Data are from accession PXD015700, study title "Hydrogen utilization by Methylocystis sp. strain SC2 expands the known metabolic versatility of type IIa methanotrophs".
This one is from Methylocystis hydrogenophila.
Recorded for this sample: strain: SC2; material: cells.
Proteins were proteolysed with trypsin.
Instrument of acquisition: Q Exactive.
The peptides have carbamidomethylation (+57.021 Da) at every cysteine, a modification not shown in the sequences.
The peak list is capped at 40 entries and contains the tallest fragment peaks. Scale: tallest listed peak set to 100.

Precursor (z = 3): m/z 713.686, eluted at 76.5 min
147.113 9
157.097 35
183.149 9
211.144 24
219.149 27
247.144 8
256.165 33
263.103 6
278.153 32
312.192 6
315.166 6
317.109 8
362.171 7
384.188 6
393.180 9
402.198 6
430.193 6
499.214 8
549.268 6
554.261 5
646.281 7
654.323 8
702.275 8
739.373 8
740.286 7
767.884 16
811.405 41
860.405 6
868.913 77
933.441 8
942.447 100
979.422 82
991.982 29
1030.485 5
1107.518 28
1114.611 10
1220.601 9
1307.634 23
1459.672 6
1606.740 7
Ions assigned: 147.113 = y1, 278.153 = y2, 393.180 = y3, 979.422 = y9, 1107.518 = y10, 554.261 = y10++, 1220.601 = y11, 1307.634 = y12, 654.323 = y12++, 739.373 = y14++, 767.884 = y15++, 811.405 = y16++, 868.913 = y17++, 942.447 = y18++, 991.982 = y19++, 157.097 = b2, 256.165 = b3, 860.405 = y17-NH3++, 933.441 = y18-H2O++, 219.149 = int VF-CO, 247.144 = int VF, 263.103 = int FD, 315.166 = int SGGI, 317.109 = int DSGG, 362.171 = int VFD
Matches: {"GVVFDSGGISIKPAASMEDMK": "very strong"}
Matched intensity: 84% | Bond coverage: 13 of 20 | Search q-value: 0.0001 | Measured neutral mass: 2138.036 Da | Stretches of unproven order: G1-V2, G8-I9, P13-E18